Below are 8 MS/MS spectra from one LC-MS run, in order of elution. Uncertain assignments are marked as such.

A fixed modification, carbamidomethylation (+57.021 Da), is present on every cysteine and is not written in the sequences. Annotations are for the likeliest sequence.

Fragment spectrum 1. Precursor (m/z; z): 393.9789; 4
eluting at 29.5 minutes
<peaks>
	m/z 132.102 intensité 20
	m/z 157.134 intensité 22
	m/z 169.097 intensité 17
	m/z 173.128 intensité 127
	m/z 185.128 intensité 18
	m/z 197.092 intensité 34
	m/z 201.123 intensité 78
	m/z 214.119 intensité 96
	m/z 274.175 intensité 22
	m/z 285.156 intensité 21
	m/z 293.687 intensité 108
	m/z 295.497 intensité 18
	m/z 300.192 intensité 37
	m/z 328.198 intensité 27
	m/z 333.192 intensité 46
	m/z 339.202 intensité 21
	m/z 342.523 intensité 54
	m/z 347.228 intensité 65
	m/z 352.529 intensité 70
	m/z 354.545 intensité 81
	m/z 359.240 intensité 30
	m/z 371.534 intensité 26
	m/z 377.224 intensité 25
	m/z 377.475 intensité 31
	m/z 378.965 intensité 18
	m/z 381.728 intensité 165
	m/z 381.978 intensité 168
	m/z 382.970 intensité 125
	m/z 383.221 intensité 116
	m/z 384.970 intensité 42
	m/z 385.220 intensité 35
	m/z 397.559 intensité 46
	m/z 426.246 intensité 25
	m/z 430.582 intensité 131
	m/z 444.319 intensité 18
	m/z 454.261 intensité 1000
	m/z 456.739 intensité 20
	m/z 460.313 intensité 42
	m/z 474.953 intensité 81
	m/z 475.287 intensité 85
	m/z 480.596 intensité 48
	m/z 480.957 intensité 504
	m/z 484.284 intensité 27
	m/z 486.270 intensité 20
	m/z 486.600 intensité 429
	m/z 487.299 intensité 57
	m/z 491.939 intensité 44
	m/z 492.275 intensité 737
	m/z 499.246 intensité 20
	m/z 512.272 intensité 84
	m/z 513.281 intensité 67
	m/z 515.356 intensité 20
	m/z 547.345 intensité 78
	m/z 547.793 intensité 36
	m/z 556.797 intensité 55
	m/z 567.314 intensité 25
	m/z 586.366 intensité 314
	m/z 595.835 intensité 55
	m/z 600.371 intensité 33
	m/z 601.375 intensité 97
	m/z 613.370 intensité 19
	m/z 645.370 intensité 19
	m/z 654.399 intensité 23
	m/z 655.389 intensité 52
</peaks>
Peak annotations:
- 132.10: y(1) +L
- 347.23: y(3) +SK
- 460.31: y(4) +L
- 547.35: y(5) +S
- 274.18: y(5)(2+)
- 613.37: y(11)(2+)
- 480.96: y(13)(3+) +SK
- 456.74: b(8)(2+)
- 513.28: b(9)(2+) +L
- 342.52: b(9)(3+)
- 556.80: b(10)(2+) +S
- 371.53: b(10)(3+)
- 547.79: b(10)-H2O(2+)
Best match: MSKTNRPPLSLSKL as its M+1 isotope
Match confidence: 99%

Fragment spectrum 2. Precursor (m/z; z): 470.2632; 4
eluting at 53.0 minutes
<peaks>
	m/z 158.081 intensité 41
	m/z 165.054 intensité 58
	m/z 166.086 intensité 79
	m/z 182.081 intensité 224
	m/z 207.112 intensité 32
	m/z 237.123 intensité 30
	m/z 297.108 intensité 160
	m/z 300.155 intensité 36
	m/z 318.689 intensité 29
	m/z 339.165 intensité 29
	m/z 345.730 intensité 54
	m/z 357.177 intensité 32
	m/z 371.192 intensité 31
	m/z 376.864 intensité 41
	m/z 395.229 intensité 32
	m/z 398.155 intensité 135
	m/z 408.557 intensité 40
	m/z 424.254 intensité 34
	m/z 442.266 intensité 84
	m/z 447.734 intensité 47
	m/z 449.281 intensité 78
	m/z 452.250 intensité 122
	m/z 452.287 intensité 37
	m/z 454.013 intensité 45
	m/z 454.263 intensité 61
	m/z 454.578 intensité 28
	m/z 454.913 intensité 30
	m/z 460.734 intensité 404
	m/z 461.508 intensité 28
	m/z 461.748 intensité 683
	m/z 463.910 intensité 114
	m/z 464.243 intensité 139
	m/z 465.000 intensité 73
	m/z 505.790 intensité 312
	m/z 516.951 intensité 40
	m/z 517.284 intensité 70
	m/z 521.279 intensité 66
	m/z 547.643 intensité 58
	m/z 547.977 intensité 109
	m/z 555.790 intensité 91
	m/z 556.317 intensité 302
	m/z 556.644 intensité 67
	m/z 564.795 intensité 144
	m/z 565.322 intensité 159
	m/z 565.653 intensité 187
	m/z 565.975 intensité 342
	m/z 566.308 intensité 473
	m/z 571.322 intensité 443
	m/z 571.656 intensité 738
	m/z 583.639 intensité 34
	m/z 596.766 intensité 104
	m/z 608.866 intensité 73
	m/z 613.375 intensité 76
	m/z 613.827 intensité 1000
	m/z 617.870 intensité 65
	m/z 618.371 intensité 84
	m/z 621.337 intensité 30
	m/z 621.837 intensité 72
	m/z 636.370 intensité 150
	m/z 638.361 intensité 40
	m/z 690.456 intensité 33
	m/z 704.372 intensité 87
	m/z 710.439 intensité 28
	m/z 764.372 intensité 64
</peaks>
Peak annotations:
- 166.09: y(1) +F
- 237.12: y(2) +A
- 636.37: y(6)
- 318.69: y(6)(2+)
- 521.28: b(9)(2+)
- 564.80: b(10)(2+) +S
- 376.86: b(10)(3+)
- 621.34: b(11)(2+) +L
- 547.64: b(15)(3+)
- 571.32: b(16)(3+) +A
- 555.79: b(10)-H2O(2+)
- 454.01: prec-CH4SO(4+)
- 454.26: prec-CH4SO(4+)+i
- 547.98: b(15)(3+)+i
- 571.66: b(16)(3+)+i
- 621.84: b(11)(2+)+i
Best match: M[+15.9949]SKTNRPPLSLSKLAAF as its M+1 isotope
Match confidence: 80%

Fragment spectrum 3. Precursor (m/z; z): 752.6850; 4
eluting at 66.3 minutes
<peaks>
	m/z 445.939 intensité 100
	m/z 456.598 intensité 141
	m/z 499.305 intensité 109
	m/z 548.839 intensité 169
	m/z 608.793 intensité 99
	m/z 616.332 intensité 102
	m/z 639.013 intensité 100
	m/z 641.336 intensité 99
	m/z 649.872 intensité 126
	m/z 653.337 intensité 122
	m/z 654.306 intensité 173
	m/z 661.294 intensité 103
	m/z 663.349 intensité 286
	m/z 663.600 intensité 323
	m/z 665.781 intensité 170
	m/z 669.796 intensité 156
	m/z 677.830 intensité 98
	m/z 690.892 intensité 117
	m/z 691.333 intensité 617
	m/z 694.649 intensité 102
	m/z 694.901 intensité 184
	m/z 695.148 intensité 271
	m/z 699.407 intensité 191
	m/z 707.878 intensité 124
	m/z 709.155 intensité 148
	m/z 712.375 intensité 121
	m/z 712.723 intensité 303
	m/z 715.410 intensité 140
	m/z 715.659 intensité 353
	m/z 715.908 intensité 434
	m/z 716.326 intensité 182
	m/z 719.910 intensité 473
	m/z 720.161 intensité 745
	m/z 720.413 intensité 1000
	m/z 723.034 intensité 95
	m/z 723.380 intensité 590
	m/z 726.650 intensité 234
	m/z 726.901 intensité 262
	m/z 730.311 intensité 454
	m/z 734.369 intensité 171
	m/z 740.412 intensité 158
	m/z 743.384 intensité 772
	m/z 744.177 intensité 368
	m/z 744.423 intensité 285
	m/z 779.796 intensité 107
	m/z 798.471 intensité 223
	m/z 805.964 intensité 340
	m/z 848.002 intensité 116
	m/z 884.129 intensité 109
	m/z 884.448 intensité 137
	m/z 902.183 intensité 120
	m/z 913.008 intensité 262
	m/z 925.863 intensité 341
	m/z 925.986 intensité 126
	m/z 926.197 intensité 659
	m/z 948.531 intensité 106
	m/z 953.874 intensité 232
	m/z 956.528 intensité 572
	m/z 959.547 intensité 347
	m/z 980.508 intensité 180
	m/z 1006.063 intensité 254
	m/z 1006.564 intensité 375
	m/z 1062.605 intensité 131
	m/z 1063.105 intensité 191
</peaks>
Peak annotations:
- 616.33: y(6)
- 805.96: y(16)(2+)
- 913.01: y(18)(2+) +DV
- 956.53: y(19)(2+) +S
- 1006.06: y(20)(2+) +V
- 1062.61: y(21)(2+) +I
- 499.31: b(9)(2+)
- 548.84: b(10)(2+) +V
- 649.87: b(12)(2+) +SD
- 699.41: b(13)(2+) +V
- 798.47: b(15)(2+) +VV
- 848.00: b(16)(2+) +V
- 902.18: b(26)(3+)
- 925.86: b(27)(3+) +A
- 959.55: b(28)(3+) +T
- 690.89: b(13)-NH3(2+)
- 926.20: b(27)(3+)+i
- 1006.56: y(20)(2+)+i
- 1063.11: y(21)(2+)+i
Best match: KINKGTIEIVSDVVVVKAGERVGPSQATL
Match confidence: 90%

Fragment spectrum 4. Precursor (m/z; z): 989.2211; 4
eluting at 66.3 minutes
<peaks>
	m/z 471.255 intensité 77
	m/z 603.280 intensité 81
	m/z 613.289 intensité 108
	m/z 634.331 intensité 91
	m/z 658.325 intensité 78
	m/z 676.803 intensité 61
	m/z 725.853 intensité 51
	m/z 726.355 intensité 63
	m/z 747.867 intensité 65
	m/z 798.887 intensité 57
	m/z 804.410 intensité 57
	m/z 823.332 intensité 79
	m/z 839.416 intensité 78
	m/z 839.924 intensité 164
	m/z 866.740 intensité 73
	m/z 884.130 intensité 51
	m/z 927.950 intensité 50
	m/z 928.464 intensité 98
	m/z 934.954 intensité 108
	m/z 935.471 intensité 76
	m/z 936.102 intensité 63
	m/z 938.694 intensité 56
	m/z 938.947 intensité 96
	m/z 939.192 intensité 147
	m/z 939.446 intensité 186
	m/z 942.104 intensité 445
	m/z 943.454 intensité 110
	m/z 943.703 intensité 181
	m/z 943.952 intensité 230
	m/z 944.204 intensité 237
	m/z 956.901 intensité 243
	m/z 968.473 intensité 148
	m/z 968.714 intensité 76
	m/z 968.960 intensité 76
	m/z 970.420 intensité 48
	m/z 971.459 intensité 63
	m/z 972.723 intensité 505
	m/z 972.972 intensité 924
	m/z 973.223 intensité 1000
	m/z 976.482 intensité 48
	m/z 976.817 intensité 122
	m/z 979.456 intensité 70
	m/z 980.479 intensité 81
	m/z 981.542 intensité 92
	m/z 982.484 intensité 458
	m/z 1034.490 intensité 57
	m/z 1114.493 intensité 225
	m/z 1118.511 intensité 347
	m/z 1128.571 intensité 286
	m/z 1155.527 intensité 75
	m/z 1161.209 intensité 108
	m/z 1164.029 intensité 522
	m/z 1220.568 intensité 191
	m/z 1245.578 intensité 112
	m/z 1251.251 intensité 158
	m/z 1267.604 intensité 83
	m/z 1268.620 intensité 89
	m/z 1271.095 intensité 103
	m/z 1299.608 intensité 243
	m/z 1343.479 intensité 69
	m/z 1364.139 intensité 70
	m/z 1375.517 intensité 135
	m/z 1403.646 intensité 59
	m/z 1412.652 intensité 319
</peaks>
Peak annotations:
- 613.29: y(11)(2+)
- 798.89: y(15)(2+)
- 1114.49: y(20)(2+)
- 1164.03: y(21)(2+) +V
- 1220.57: y(22)(2+) +I
- 1271.10: y(23)(2+) +T
- 1299.61: y(24)(2+) +G
- 866.74: y(24)(3+)
- 1412.65: y(26)(2+) +PE
- 942.10: y(26)(3+)
- 1118.51: y(31)(3+)
- 1161.21: y(32)(3+) +K
- 1251.25: y(35)(3+) +GNV
- 938.69: y(35)(4+)
- 471.26: b(5)
- 981.54: b(10)
- 1128.57: b(11) +M[+15.9949]
- 1364.14: b(26)(2+)
- 1403.65: y(26)-H2O(2+)
- 747.87: b(15)-H2O(2+)
- 804.41: b(16)-H2O(2+)
- 972.72: prec-CH4SO(4+)
- 938.95: y(35)(4+)+i
- 939.19: y(35)(4+)+2i
- 939.45: y(35)(4+)+3i
- 972.97: prec-CH4SO(4+)+i
- 973.22: prec-CH4SO(4+)+2i
Best match: SIGNVKPLGDM[+15.9949]PEGTIVCNVEEKAGDRGALARCSGDY as its M+2 isotope
Match confidence: 90%

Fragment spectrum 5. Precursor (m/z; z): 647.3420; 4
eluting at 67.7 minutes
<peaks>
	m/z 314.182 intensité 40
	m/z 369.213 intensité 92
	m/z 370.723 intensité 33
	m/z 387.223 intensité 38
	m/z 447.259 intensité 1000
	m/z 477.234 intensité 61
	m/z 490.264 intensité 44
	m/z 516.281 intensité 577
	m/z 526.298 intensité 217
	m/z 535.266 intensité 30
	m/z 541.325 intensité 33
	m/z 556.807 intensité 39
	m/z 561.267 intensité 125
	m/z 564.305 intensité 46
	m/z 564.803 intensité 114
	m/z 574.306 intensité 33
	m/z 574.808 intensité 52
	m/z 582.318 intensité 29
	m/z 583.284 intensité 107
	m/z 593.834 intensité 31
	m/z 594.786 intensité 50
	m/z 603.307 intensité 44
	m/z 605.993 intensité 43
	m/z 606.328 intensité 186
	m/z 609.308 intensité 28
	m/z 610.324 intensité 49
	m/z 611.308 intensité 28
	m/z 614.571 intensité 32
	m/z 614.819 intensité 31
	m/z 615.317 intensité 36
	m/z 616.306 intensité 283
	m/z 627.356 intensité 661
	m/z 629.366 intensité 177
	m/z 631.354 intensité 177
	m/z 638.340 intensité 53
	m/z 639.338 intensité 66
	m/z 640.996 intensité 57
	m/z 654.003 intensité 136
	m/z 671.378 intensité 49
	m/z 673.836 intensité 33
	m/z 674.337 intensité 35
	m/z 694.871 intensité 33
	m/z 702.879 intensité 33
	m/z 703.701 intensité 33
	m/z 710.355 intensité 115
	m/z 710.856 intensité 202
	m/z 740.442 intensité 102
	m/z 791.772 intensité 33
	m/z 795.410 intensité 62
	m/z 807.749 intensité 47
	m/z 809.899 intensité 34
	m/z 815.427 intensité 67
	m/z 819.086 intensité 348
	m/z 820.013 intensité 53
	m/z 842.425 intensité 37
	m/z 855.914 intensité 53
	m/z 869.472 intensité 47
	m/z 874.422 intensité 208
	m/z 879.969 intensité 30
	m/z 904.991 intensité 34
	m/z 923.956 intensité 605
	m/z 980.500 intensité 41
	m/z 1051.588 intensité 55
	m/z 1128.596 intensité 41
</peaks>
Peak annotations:
- 627.36: y(6)
- 314.18: y(6)(2+)
- 740.44: y(7) +L
- 370.72: y(7)(2+)
- 815.43: y(21)(3+)
- 809.90: b(14)(2+)
- 874.42: b(15)(2+) +E
- 583.28: b(15)(3+)
- 923.96: b(16)(2+) +V
- 616.31: b(16)(3+)
- 980.50: b(17)(2+) +L
- 654.00: b(17)(3+)
- 795.41: b(21)(3+)
- 819.09: b(22)(3+) +A
- 610.32: y(6)-NH3
Best match: AAQDQPHERLVFPEEVLPRGNAL
Match confidence: 90%

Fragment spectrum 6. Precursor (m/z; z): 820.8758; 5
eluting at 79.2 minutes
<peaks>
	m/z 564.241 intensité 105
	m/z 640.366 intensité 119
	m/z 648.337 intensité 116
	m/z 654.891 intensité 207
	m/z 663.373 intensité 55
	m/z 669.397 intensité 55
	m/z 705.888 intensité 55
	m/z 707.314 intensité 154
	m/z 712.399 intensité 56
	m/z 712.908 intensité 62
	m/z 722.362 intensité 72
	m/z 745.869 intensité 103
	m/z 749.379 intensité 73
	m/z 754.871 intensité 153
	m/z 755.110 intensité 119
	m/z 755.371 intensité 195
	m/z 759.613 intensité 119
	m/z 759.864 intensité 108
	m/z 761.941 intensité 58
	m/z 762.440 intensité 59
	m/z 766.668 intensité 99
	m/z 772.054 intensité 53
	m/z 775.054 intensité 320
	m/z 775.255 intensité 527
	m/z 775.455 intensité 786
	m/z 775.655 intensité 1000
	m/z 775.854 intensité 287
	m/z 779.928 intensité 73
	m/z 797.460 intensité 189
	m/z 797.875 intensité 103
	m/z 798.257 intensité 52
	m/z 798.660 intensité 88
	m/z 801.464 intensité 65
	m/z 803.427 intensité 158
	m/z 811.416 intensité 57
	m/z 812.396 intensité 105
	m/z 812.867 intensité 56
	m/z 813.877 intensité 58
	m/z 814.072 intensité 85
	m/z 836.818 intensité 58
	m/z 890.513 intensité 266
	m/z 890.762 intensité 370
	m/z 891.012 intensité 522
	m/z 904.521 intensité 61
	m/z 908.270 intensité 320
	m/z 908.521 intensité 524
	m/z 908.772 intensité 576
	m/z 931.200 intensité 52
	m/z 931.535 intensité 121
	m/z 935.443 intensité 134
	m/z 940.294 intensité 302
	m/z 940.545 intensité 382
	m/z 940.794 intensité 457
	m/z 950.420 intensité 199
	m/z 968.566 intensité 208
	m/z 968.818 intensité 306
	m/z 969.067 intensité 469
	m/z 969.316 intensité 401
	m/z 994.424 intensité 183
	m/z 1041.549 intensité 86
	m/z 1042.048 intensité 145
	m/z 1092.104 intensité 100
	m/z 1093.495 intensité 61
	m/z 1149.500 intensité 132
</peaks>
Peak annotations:
- 654.89: y(12)(2+)
- 712.40: y(13)(2+) +D
- 761.94: y(14)(2+) +V
- 797.46: y(15)(2+) +A
- 775.05: y(36)(5+)
- 931.20: b(26)(3+)
- 801.46: b(15)-NH3(2+)
- 762.44: y(14)(2+)+i
- 775.26: y(36)(5+)+i
- 775.46: y(36)(5+)+2i
- 775.66: y(36)(5+)+3i
- 931.54: b(26)(3+)+i
Best match: VEIKAPGIIARQSVREPLYTGVKAVDALVPIGRGQREL as its M+1 isotope
Match confidence: 60%

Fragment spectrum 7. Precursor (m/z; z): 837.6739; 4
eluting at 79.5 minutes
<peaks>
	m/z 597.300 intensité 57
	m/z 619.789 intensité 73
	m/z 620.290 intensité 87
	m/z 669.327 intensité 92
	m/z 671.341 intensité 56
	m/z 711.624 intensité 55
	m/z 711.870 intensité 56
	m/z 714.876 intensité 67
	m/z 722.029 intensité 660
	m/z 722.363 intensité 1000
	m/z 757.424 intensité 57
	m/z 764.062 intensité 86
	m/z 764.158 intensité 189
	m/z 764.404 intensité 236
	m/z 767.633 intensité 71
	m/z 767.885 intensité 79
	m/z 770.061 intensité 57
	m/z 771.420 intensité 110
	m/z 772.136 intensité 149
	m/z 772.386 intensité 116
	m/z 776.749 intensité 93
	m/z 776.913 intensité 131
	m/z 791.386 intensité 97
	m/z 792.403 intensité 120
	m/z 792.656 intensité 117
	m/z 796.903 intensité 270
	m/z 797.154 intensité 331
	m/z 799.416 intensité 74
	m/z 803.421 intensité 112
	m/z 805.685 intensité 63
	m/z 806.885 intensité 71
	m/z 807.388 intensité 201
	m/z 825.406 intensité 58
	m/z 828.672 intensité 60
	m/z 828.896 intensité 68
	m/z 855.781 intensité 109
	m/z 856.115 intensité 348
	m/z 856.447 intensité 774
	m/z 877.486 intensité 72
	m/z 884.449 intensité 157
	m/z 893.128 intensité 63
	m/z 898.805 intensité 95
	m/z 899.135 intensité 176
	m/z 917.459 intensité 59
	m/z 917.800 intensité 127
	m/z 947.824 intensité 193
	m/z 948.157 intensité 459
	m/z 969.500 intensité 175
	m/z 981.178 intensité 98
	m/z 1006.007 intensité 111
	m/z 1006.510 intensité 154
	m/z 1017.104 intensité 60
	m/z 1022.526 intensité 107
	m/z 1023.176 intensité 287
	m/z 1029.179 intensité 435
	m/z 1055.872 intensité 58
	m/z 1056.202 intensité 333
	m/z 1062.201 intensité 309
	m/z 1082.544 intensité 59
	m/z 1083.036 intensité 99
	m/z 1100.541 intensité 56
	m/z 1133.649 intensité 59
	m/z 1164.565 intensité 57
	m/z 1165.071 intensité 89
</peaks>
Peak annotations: nothing assigned
Best match: unassigned

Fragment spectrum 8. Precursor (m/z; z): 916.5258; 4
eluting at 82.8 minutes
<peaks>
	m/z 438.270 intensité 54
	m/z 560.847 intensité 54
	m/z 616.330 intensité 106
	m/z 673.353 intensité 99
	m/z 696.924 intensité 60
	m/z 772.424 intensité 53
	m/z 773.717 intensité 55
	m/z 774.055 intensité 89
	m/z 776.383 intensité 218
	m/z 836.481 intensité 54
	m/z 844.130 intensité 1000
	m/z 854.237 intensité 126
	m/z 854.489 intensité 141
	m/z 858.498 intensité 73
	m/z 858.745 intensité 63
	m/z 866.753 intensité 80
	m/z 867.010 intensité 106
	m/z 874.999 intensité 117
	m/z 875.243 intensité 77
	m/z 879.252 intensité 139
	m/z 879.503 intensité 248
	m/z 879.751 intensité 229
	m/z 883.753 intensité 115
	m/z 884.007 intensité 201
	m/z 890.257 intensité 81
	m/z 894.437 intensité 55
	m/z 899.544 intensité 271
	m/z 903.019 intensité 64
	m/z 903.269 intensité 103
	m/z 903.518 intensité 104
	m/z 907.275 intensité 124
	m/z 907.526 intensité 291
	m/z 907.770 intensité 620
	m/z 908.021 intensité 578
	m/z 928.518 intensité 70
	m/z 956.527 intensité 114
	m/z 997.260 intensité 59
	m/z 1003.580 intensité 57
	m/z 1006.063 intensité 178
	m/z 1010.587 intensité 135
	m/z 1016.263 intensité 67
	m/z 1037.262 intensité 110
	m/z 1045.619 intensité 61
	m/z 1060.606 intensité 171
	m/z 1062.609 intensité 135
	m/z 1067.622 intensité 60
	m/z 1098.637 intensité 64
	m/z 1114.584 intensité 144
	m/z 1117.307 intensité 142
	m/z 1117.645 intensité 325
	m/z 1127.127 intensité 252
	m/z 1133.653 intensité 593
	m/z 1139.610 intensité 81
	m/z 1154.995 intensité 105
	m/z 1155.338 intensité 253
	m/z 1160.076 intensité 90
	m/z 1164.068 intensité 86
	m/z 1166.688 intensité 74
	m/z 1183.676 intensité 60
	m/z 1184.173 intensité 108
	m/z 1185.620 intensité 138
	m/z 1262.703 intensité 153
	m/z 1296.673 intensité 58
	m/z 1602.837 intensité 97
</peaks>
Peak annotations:
- 616.33: y(6)
- 673.35: y(7) +G
- 772.42: y(8) +V
- 928.52: y(9) +R
- 1114.58: y(11) +GE
- 1185.62: y(12) +A
- 956.53: y(19)(2+)
- 1006.06: y(20)(2+) +V
- 1062.61: y(21)(2+) +I
- 1127.13: y(22)(2+) +E
- 1183.68: y(23)(2+) +I
- 1262.70: y(25)(2+) +GT
- 1060.61: y(31)(3+)
- 1117.31: y(33)(3+) +GI
- 1155.00: y(34)(3+) +L
- 997.26: b(29)(3+)
- 1016.26: b(30)(3+) +G
- 560.85: b(11)-H2O(2+)
- 867.01: b(17)-H2O(2+)
- 1067.62: b(21)-NH3(2+)
- 1166.69: b(23)-NH3(2+)
- 1117.65: y(33)(3+)+i
- 1155.34: y(34)(3+)+i
- 1184.17: y(23)(2+)+i
Best match: QALGIATKINKGTIEIVSDVVVVKAGERVGPSQATL as its M+1 isotope
Match confidence: 90%

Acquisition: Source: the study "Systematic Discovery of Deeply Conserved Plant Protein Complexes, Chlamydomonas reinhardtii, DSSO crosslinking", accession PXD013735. Origin (species): Chlamydomonas reinhardtii. Co-fractionation and crosslinking mass spectrometry to discover conserved protein complexes in Chlamydomonas reinhardtii. A native cell extract was separated by size exclusion chromatography. Each fraction was crosslinked with DSSO and digested with trypsin or chymotrypsin, and each digest was run twice. The protein sample was treated with chymotrypsin for digestion. Instrument: Orbitrap Fusion Lumos (fragmentation by CID).